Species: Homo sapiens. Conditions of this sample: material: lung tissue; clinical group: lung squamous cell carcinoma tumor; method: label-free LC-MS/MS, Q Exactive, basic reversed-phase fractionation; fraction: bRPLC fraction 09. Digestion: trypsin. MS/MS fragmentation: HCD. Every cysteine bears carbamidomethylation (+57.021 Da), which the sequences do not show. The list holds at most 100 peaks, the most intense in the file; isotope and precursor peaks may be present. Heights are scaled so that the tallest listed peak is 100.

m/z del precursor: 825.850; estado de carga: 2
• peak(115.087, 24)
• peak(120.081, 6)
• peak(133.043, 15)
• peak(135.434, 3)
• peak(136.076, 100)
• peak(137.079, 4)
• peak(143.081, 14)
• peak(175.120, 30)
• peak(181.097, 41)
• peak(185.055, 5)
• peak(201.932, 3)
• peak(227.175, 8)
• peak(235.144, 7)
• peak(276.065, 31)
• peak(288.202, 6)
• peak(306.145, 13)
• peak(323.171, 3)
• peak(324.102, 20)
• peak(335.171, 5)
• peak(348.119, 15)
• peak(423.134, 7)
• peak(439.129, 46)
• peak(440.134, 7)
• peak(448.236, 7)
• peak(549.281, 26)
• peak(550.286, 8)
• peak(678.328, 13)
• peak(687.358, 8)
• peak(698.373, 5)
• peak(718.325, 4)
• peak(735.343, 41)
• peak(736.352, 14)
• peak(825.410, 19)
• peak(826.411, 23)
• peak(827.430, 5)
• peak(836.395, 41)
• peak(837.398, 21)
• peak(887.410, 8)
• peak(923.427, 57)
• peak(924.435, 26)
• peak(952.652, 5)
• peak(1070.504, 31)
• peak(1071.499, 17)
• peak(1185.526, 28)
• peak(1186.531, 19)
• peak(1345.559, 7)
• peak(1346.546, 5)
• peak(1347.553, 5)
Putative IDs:
- [+43.0058]-VYCDFSTGETCIR - 0.99
Mods: carbamylation on the N-terminus
Molecular formula: C68H103N19O25S2
Monoisotopic mass: 1649.6814 Da
Share of listed intensity explained: 80%
Cleavages seen: 12 of 12
Protein match: Collagen alpha-2(I) chain (COL1A2, P08123)
Peak annotations: 115.087 [a(1)], 120.081 [imm(F)], 133.043 [imm(C(cam))], 136.076 [imm(Y)], 137.079 [imm(Y) isotope], 143.081 [b(1)], 175.120 [y(1)], 276.065 [int. CD], 288.202 [y(2)], 306.145 [b(2)], 324.102 [int. YC], 423.134 [int. CDF], 439.129 [int. YCD], 440.134 [int. YCD isotope], 448.236 [y(3)], 549.281 [y(4)], 550.286 [y(4) isotope], 678.328 [y(5)], 718.325 [y(6)-17], 735.343 [y(6)], 736.352 [y(6) isotope], 836.395 [y(7)], 837.398 [y(7) isotope], 923.427 [y(8)], 924.435 [y(8) isotope], 1070.504 [y(9)], 1071.499 [y(9) isotope], 1185.526 [y(10)], 1186.531 [y(10) isotope], 1345.559 [y(11)]